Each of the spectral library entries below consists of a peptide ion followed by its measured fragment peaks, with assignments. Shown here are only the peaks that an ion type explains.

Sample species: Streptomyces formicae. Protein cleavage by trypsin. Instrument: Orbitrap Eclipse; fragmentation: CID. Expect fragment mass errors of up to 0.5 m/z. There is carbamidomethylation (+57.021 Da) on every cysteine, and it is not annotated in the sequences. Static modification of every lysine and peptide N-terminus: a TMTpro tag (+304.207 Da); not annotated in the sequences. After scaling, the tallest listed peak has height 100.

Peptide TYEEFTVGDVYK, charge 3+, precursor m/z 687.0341
451.34	45% (y1)
529.23	9% (b6-H2O++)
538.21	7% (b6++)
578.85	52% (b7-H2O++)
587.79	31% (b7++)
614.46	100% (y2)
615.36	20% (y2 13C)
673.85	13% (b9++)
723.44	76% (b10++)
804.95	33% (b11++)
885.52	10% (y5)
974.54	12% (b5)
1075.48	6% (b6)
Match confidence: 99%